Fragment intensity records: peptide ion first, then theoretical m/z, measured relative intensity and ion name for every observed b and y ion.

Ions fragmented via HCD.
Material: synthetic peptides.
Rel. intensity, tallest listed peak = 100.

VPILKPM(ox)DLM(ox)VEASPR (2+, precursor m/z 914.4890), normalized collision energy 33
'175.119': 9 y1+
'197.128': 73 b2+
'272.172': 12 y2+
'310.213': 100 b3+
'359.204': 5 y3+
'423.297': 91 b4+
'430.241': 25 y4+
'551.392': 62 b5+
'559.283': 9 y5+
'639.297': 29 y11++
'648.444': 4 b6+
'658.352': 7 y6+
'703.344': 25 y12++
'759.886': 14 y13++
'805.387': 5 y7+
'864.955': 23 y15++
'910.507': 4 b8+
'918.471': 18 y8+
'1033.498': 4 y9+
'1180.534': 4 y10+
'1277.586': 98 y11+
'1405.681': 9 y12+
'1518.766': 7 y13+
'1631.849': 4 y14+

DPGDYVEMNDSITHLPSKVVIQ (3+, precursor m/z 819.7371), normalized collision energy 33
'147.076': 93 y1+
'213.087': 48 b2+
'260.160': 63 y2+
'270.108': 78 b3+
'359.229': 4 y3+
'385.135': 100 b4+
'458.297': 3 y4+
'510.814': 2 y9++
'548.199': 50 b5+
'561.338': 2 y10++
'586.392': 3 y5+
'647.267': 29 b6+
'661.396': 2 y12++
'673.424': 2 y6+
'770.477': 41 y7+
'775.930': 3 y14++
'776.310': 8 b7+
'787.825': 3 b14++
'841.451': 4 y15++
'844.367': 1 b15++
'883.561': 8 y8+
'905.972': 7 y16++
'955.506': 5 y17++
'1020.620': 6 y9+
'1021.393': 2 b9+
'1037.038': 4 y18++
'1121.668': 6 y10+
'1136.420': 2 b10+
'1321.784': 1 y12+

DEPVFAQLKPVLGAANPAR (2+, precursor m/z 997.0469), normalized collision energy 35
'175.119': 8 y1+
'245.077': 19 b2+
'342.130': 32 b3+
'343.209': 10 y3+
'441.198': 22 b4+
'457.252': 4 y4+
'528.289': 3 y5+
'547.327': 4 y11++
'588.266': 13 b5+
'599.326': 3 y6+
'656.347': 17 y7+
'659.304': 12 b6+
'667.899': 2 y13++
'703.417': 4 y14++
'769.432': 8 y8+
'776.952': 7 y15++
'787.362': 6 b7+
'868.500': 3 y9+
'875.012': 14 y17++
'900.446': 4 b8+
'939.533': 2 y18++
'965.553': 100 y10+
'1093.648': 26 y11+
'1206.732': 14 y12+
'1334.790': 8 y13+
'1405.827': 6 y14+
'1552.896': 2 y15+

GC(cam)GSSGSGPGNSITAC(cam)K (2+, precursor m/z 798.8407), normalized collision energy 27
'147.113': 16 y1+
'218.059': 36 b2+
'275.081': 17 b3+
'307.143': 58 y2+
'362.113': 20 b4+
'378.181': 46 y3+
'449.145': 14 b5+
'474.234': 6 y9++
'479.228': 91 y4+
'502.745': 6 y10++
'506.166': 9 b6+
'546.261': 4 y11++
'574.772': 6 y12++
'592.312': 17 y5+
'593.198': 11 b7+
'618.288': 10 y13++
'650.220': 8 b8+
'661.804': 10 y14++
'679.344': 34 y6+
'690.315': 31 y15++
'747.273': 1 b9+
'770.330': 9 y16++
'793.387': 11 y7+
'804.294': 2 b10+
'850.409': 8 y8+
'918.337': 7 b11+
'947.461': 89 y9+
'1004.483': 100 y10+
'1091.515': 44 y11+
'1118.453': 10 b13+
'1148.536': 70 y12+
'1219.501': 7 b14+
'1235.568': 53 y13+
'1290.538': 6 b15+
'1322.600': 12 y14+
'1379.622': 31 y15+
'1450.569': 4 b16+

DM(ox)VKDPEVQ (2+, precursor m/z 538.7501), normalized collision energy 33
'147.076': 100 y1+
'246.145': 26 y2+
'263.070': 28 b2+
'351.660': 2 b6++
'362.138': 12 b3+
'416.181': 7 b7++
'472.240': 6 y4+
'490.233': 4 b4+
'605.260': 24 b5+
'702.313': 2 b6+
'715.362': 4 y6+
'814.430': 4 y7+
'831.355': 32 b7+
'930.424': 12 b8+

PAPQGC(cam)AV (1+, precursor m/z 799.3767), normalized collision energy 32
'169.097': 6 b2+
'266.150': 2 b3+
'349.154': 2 y3+
'394.208': 6 b4+
'406.175': 4 y4+
'451.230': 4 b5+
'534.234': 4 y5+
'611.261': 6 b6+
'631.287': 100 y6+
'682.298': 6 b7+
'702.324': 10 y7+